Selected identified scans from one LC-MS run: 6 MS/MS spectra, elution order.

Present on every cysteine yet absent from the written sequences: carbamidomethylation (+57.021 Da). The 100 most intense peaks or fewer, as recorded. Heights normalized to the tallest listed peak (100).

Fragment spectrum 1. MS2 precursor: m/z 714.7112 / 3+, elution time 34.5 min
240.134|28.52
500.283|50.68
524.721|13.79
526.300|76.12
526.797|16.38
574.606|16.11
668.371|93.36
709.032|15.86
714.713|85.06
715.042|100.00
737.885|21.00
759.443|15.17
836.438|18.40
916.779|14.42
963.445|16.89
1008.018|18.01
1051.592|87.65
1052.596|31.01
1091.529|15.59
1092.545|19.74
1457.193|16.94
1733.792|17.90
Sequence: KQDVEAYEKPASKPAPQQK (prob. 0.90)
Molecular formula: C94H152N26O31
Precursor error: +0.0 ppm
Bond coverage: 5 of 18
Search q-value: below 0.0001
Protein match: Dihydrolipoyllysine-residue succinyltransferase component of 2-oxoglutarate dehydrogenase complex (odhB, P16263)
Residues: 153-171
Protein's organism: Bacillus subtilis
Stretches of unproven order: K1-V4, E5-E8, P10-K13, P14-A15, P16-K19
Annotated peaks: 240.134 = b2-17 | 500.283 = y4 | 526.300 = y10(2+) | 526.797 = y10(2+) isotope | 668.371 = y6 | 709.032 = precursor-17(3+) | 714.713 = precursor(3+) | 715.042 = precursor(3+) isotope | 737.885 = b13(2+) | 836.438 = y15(2+) | 963.445 = b8 | 1051.592 = y10 | 1052.596 = y10 isotope | 1091.529 = b9

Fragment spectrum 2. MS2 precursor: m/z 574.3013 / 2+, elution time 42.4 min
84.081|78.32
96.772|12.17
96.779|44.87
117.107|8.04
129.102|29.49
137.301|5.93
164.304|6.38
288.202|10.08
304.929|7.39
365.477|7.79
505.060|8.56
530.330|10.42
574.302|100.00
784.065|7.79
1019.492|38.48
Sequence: KSESADLELR (prob. 0.90)
Molecular formula: C47H82N14O19
Precursor error: -0.0 ppm
Bond coverage: 3 of 9
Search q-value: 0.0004
Protein match: Uncharacterized isomerase YfhB (yfhB, O31570)
Residues: 53-62
Protein's organism: Bacillus subtilis
Stretches of unproven order: S2-D6, L7-E8, L9-R10
Annotated peaks: 84.081 = imm K-17 | 288.202 = y2 | 530.330 = y4 | 574.302 = precursor(2+) | 1019.492 = y9

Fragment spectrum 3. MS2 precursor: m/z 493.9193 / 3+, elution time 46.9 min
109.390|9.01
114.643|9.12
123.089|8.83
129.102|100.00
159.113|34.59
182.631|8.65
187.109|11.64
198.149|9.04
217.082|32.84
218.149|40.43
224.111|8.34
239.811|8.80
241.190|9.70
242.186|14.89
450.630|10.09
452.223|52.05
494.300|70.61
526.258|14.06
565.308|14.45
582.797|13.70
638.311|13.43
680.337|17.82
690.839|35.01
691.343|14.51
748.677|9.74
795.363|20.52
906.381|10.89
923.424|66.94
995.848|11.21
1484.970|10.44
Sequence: VSELKQDDIYNR (prob. 0.99)
Molecular formula: C63H102N18O23
Precursor error: -0.3 ppm
Bond coverage: 9 of 11
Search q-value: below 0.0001
Protein match: Protein YmaB (ymaB, P50619)
Residues: 182-193
Protein's organism: Bacillus subtilis
Stretches of unproven order: Y10-R12
Annotated peaks: 159.113 = a2 | 187.109 = b2 | 217.082 = SE internal | 242.186 = LK internal | 452.223 = y3 | 526.258 = y8(2+) | 565.308 = y4 | 582.797 = y9(2+) | 638.311 = y10-18(2+) | 680.337 = y5 | 690.839 = y11(2+) | 691.343 = y11(2+) isotope | 795.363 = y6 | 906.381 = y7-17 | 923.424 = y7

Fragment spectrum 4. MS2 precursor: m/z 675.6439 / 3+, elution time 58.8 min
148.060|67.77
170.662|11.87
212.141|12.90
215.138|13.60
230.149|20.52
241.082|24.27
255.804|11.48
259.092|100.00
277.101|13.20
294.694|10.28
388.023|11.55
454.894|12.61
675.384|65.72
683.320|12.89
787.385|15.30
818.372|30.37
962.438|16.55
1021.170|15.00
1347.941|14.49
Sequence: KTPDYEEVKGEETELEE (prob. 0.90)
Molecular formula: C86H133N19O37
Precursor error: -0.5 ppm
Bond coverage: 5 of 16
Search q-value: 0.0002
Protein match: Uncharacterized protein YddJ (yddJ, P96647)
Residues: 110-126
Protein's organism: Bacillus subtilis
Stretches of unproven order: K1-T2, P3-V8, K9-E14
Annotated peaks: 148.060 = y1 | 212.141 = b2-18 | 230.149 = b2 | 259.092 = y2-18 | 277.101 = y2 | 818.372 = b14(2+) | 962.438 = b8

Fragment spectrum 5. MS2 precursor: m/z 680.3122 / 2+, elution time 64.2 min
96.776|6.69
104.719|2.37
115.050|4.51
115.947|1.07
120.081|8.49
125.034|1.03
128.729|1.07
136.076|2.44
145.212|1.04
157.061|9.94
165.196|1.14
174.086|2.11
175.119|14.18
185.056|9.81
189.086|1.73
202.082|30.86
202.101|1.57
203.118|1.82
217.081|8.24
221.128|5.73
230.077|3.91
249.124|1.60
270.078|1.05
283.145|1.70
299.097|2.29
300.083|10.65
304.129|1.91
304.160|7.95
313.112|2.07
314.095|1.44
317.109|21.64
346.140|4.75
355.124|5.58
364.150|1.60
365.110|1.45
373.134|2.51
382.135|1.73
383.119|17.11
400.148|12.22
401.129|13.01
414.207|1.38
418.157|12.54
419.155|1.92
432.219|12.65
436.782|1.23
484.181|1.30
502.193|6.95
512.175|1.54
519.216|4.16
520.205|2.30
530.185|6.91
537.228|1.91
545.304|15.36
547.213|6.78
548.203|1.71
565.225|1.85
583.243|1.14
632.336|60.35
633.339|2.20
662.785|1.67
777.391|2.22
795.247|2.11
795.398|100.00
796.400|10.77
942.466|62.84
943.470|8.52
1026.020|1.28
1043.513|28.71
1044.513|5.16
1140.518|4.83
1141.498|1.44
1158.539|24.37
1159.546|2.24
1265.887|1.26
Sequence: SNDTFYSLQER (prob. 0.99)
Molecular formula: C58H86N16O22
Precursor error: -0.3 ppm
Bond coverage: 9 of 10
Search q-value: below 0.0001
Protein match: N-acetylmuramoyl-L-alanine amidase LytC (lytC, Q02114)
Residues: 369-379
Protein's organism: Bacillus subtilis
Stretches of unproven order: S1-N2
Annotated peaks: 120.081 = imm F | 136.076 = imm Y | 174.086 = a2 | 175.119 = y1 | 185.056 = b2-17 | 189.086 = DT-28 internal | 202.082 = b2 | 217.081 = DT internal | 221.128 = TF-28 internal | 230.077 = ND internal | 249.124 = TF internal | 299.097 = b3-18 | 300.083 = b3-17 | 304.160 = y2 | 317.109 = b3 | 346.140 = DTF-18 internal | 364.150 = DTF internal | 400.148 = b4-18 | 401.129 = b4-17 | 414.207 = y3-18 | 418.157 = b4 | 432.219 = y3 | 537.228 = a5 | 545.304 = y4 | 547.213 = b5-18 | 548.203 = b5-17 | 565.225 = b5 | 632.336 = y5 | 633.339 = y5 isotope | 777.391 = y6-18 | 795.398 = y6 | 796.400 = y6 isotope | 942.466 = y7 | 943.470 = y7 isotope | 1043.513 = y8 | 1044.513 = y8 isotope | 1158.539 = y9 | 1159.546 = y9 isotope

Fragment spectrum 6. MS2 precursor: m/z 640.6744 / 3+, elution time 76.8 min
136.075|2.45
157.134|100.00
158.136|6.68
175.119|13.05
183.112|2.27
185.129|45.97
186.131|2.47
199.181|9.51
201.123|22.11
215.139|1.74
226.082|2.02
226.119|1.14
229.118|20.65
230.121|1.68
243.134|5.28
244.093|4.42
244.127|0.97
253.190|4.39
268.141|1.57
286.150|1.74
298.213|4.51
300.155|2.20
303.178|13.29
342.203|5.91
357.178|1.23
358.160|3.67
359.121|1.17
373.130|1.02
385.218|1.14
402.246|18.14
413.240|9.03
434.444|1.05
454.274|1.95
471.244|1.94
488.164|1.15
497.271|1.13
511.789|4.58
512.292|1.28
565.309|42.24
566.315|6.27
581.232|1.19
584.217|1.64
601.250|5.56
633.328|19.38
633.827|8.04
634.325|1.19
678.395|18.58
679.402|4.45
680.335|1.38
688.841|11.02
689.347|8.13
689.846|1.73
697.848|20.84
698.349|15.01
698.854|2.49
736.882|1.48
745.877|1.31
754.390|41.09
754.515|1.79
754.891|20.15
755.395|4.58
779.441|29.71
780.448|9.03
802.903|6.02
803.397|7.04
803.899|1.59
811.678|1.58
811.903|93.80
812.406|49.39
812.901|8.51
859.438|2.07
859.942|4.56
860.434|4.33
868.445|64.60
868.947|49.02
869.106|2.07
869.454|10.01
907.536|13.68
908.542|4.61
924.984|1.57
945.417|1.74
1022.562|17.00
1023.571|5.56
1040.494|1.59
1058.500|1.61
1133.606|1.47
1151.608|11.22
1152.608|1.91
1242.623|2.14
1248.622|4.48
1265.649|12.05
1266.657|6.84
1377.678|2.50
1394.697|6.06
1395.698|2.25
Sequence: ALIDIENEDKTLYVQR (prob. 0.99)
Molecular formula: C84H138N22O29
Precursor error: +0.7 ppm
Bond coverage: 15 of 15
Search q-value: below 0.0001
Protein match: Iron-sulfur cluster assembly protein SufD (sufD, O32165)
Residues: 81-96
Protein's organism: Bacillus subtilis
Stretches of unproven order: none
Annotated peaks: 136.075 = imm Y | 157.134 = a2 | 158.136 = a2 isotope | 175.119 = y1 | 185.129 = b2 | 186.131 = b2 isotope | 201.123 = ID-28 internal | 215.139 = TL internal | 226.082 = EN-18 internal | 229.118 = ID internal | 230.121 = ID internal isotope | 243.134 = IE internal | 244.093 = EN internal | 244.127 = DK internal | 286.150 = y2-17 | 298.213 = b3 | 303.178 = y2 | 342.203 = LID internal | 357.178 = IEN internal | 358.160 = DIE internal | 359.121 = NED internal | 385.218 = y3-17 | 402.246 = y3 | 413.240 = b4 | 454.274 = y7(2+) | 471.244 = IDIE internal | 488.164 = ENED internal | 511.789 = y8(2+) | 512.292 = y8(2+) isotope | 565.309 = y4 | 566.315 = y4 isotope | 633.328 = y10(2+) | 633.827 = y10(2+) isotope | 634.325 = y10(2+) 2nd isotope | 678.395 = y5 | 679.402 = y5 isotope | 688.841 = y11-18(2+) | 689.347 = y11-18(2+) isotope | 689.846 = y11-18(2+) 2nd isotope | 697.848 = y11(2+) | 698.349 = y11(2+) isotope | 698.854 = y11(2+) 2nd isotope | 745.877 = y12-17(2+) | 754.390 = y12(2+) | 754.891 = y12(2+) isotope | 755.395 = y12(2+) 2nd isotope | 779.441 = y6 | 780.448 = y6 isotope | 802.903 = y13-18(2+) | 803.397 = y13-17(2+) | 803.899 = y13-17(2+) isotope | 811.903 = y13(2+) | 812.406 = y13(2+) isotope | 812.901 = y13(2+) 2nd isotope | 859.438 = y14-18(2+) | 868.445 = y14(2+) | 868.947 = y14(2+) isotope | 869.454 = y14(2+) 2nd isotope | 907.536 = y7 | 908.542 = y7 isotope | 924.984 = y15(2+) | 1022.562 = y8 | 1023.571 = y8 isotope | 1133.606 = y9-18 | 1151.608 = y9 | 1152.608 = y9 isotope | 1242.623 = b11 | 1248.622 = y10-17 | 1265.649 = y10 | 1266.657 = y10 isotope | 1394.697 = y11 | 1395.698 = y11 isotope

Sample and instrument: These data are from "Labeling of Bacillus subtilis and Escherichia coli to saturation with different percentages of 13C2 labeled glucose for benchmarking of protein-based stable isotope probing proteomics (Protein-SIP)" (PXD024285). Organisms in this study: Escherichia coli and Bacillus subtilis subsp. subtilis 6051-HGW. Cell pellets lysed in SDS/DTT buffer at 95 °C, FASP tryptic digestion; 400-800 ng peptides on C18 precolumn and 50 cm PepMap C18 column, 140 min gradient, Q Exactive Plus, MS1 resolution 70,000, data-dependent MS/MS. Recorded for this sample: strain: ATCC 6051; material: cells; medium: Bacillus minimal medium with glucose; treatment: glucose-2-13C labeling; dose: 0% 13C2 glucose (natural abundance). The peptides come from proteins digested with trypsin. Peptides were fragmented with HCD and the spectra were recorded on Q Exactive Plus.